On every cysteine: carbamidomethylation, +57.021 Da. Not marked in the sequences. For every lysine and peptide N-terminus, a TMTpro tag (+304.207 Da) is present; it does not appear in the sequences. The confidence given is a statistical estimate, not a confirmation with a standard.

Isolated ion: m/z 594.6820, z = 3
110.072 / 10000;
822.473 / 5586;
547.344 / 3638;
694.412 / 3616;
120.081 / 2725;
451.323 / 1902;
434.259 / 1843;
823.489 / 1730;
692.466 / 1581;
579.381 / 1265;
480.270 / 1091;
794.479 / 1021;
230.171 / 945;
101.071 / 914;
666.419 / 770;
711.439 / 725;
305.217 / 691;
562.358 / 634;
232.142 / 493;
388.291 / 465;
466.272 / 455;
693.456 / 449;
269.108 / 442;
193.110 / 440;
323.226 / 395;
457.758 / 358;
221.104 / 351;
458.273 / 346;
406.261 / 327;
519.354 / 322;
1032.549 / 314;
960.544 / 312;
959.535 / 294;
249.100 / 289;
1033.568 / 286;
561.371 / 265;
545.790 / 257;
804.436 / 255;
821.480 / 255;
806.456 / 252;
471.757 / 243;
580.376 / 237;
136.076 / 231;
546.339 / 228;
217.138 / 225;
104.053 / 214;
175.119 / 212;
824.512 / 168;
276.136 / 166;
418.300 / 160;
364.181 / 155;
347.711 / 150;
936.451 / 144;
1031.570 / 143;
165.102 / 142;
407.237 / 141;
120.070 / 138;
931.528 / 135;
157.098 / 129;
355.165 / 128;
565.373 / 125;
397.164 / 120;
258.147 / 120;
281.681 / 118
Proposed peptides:
- ELFQHMLQK: near certain, 99%
Share of listed intensity explained: 77% | Cleavages seen: 8 of 8 | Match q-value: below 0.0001 | Protein match: Alpha-tubulin N-acetyltransferase 1 (Atat1, Q8K341) | Protein positions: 138-146 | Residues the ladder does not order: none
Ion assignments: 101.071 immonium Q, 104.053 immonium M, 110.072 immonium H, 120.081 immonium F, 269.108 int(HM), 276.136 int(FQ), 281.681 y2-NH3^2, 305.217 whole tag, 397.164 int(QHM), 406.261 a1, 434.259 b1, 451.323 y1, 471.757 b5-NH3^2, 480.270 b5^2, 519.354 a2, 545.790 b6^2, 547.344 b2, 561.371 y2-H2O, 562.358 y2-NH3, 579.381 y2, 666.419 a3, 692.466 y3, 694.412 b3, 794.479 a4, 822.473 b4, 959.535 b5, 960.544 b5 M+1

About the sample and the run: Sampled organism(s): Mus musculus. Sample conditions: material: medial prefrontal cortex. Protease: trypsin. The experiment used Orbitrap Fusion Lumos as its mass spectrometer.